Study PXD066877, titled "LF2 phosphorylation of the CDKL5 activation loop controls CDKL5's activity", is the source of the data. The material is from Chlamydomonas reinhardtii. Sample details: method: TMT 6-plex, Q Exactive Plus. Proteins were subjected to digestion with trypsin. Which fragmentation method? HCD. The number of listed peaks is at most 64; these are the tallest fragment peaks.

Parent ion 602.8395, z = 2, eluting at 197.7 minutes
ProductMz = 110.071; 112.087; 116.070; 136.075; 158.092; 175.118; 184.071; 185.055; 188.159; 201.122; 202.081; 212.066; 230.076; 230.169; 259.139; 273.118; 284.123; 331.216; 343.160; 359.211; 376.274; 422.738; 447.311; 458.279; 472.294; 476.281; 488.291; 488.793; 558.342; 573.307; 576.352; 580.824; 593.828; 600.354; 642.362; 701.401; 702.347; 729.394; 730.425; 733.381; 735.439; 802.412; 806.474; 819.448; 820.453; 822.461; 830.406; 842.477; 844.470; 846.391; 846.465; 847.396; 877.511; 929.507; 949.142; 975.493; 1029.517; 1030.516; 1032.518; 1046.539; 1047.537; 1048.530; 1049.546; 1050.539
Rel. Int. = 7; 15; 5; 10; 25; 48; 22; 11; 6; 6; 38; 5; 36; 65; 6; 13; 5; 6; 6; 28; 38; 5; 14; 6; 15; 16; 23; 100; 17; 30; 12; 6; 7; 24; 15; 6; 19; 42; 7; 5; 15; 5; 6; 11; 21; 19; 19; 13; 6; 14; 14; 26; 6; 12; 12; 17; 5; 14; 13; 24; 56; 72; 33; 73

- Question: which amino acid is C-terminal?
  R (arginine).

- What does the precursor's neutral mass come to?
  1203.664 Da = 2 × (m/z − 1.00728).

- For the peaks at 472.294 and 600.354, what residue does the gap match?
  It works out to 128.060, which fits glutamine (Q) (residue mass 128.059).

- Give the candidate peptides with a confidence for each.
  (tmt)-ELQELSTR, probability 0.99

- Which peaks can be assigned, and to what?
  112.087: R-NH3 immonium; 158.092: y1-NH3; 175.118: y1; 230.169: cleaved tag; 259.139: y2-NH3; 331.216: a1; 359.211: b1; 472.294: b2; 476.281: y4; 593.828: parent-H2O^2+; 600.354: b3; 701.401: a4; 729.394: b4; 733.381: y6; 842.477: b5; 846.465: y7; 929.507: b6

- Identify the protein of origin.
  Uncharacterized protein (CHLRE_06g310400v5, A0A2K3DRS7), residues 33 to 40.